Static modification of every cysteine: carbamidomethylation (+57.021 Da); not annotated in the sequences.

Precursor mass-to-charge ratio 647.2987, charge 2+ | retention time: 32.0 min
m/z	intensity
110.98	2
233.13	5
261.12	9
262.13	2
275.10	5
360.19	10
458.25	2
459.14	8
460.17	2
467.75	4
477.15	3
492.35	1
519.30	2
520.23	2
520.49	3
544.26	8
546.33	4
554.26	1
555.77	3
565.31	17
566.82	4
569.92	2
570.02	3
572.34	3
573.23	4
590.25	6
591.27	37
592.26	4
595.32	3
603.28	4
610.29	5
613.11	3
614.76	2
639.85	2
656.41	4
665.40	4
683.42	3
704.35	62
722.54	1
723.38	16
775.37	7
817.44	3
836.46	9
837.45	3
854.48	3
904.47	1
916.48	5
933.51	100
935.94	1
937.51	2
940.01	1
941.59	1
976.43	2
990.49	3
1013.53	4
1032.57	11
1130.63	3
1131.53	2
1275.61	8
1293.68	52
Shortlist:
* [-17.0265]-QYDSILAEESR [firm]
Modified residues: cyclisation to pyroglutamate on the N-terminus
Theoretical neutral mass: 1292.5885 Da
Bond coverage: 6 of 10
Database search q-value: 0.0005
Measured neutral mass: 1292.583 Da
Fragment annotation:
y4: 520.23
y5: 591.27
y6: 704.35
y7: 817.44
y8: 904.47
b2: 275.10
b4: 477.15
b5: 590.25
b4-H2O: 459.14
Probable co-eluting peptide: YPVPLLGQYSR, charge 2, m/z 646.85; its peaks: b3 360.19, y5 610.29, y8 933.51, y9 1032.57

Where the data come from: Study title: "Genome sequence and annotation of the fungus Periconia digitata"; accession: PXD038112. The sample material stems from Periconia digitata. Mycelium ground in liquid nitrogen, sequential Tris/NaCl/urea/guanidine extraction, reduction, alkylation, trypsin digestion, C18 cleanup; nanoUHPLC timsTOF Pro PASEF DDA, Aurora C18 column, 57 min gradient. Conditions of this sample: strain: Y3 (CNCM I-4278); material: mycelium. Proteolysis was carried out with trypsin. Mass spectrometer used: timsTOF Pro.